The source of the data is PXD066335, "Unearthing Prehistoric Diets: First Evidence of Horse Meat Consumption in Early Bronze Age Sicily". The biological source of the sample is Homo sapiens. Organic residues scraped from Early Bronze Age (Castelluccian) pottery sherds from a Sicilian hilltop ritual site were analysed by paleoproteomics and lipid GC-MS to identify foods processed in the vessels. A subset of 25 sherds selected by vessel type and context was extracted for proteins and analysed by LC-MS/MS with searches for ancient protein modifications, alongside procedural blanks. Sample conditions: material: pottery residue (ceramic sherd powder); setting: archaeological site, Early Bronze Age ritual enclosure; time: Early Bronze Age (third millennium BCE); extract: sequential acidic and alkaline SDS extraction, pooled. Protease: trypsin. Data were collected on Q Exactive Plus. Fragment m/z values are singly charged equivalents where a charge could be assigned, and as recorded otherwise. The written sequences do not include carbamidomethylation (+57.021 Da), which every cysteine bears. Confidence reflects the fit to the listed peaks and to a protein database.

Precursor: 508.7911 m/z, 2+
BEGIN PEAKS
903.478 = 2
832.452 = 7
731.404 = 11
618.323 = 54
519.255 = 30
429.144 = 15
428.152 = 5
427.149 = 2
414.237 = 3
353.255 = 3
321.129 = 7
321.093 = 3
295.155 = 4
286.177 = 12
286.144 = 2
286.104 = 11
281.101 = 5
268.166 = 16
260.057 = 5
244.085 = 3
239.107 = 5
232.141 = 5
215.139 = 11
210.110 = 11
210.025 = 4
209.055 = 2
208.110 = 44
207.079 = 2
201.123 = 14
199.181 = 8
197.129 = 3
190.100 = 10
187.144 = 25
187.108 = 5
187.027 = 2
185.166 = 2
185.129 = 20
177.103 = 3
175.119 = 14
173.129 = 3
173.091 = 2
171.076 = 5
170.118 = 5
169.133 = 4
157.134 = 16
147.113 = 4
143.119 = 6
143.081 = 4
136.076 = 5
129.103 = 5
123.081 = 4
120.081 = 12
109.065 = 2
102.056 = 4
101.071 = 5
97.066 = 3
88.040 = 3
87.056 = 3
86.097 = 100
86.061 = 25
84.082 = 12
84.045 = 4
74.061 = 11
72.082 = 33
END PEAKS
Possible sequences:
1) LTAQFGITR(+10.01): strong, 95%
Mass error: -1.3 ppm
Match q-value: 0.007
Organism: Homo sapiens
Measured neutral mass: 1015.568 Da
Order not shown by the fragments: F5-G6
Peak annotations:
BEGIN PEAKS
903.478 = 2 (y8)
832.452 = 7 (b8)
731.404 = 11 (b7)
618.323 = 54 (b6)
519.255 = 30 (?)
429.144 = 15 (?)
428.152 = 5 (?)
427.149 = 2 (?)
414.237 = 3 (b4)
353.255 = 3 (?)
321.129 = 7 (?)
321.093 = 3 (?)
295.155 = 4 (?)
286.177 = 12 (b3)
286.144 = 2 (?)
286.104 = 11 (?)
281.101 = 5 (?)
268.166 = 16 (b3-H2O)
260.057 = 5 (?)
244.085 = 3 (?)
239.107 = 5 (?)
232.141 = 5 (?)
215.139 = 11 (b2)
210.110 = 11 (?)
210.025 = 4 (?)
209.055 = 2 (?)
208.110 = 44 (?)
207.079 = 2 (?)
201.123 = 14 (?)
199.181 = 8 (?)
197.129 = 3 (b2-H2O)
190.100 = 10 (?)
187.144 = 25 (a2)
187.108 = 5 (?)
187.027 = 2 (?)
185.166 = 2 (?)
185.129 = 20 (y1)
177.103 = 3 (?)
175.119 = 14 (?)
173.129 = 3 (?)
173.091 = 2 (int(TA))
171.076 = 5 (?)
170.118 = 5 (?)
169.133 = 4 (?)
157.134 = 16 (?)
147.113 = 4 (?)
143.119 = 6 (?)
143.081 = 4 (?)
136.076 = 5 (?)
129.103 = 5 (?)
123.081 = 4 (?)
120.081 = 12 (imm F)
109.065 = 2 (?)
102.056 = 4 (?)
101.071 = 5 (imm Q)
97.066 = 3 (?)
88.040 = 3 (?)
87.056 = 3 (?)
86.097 = 100 (imm L/I)
86.061 = 25 (?)
84.082 = 12 (?)
84.045 = 4 (imm Q-NH3)
74.061 = 11 (imm T)
72.082 = 33 (?)
END PEAKS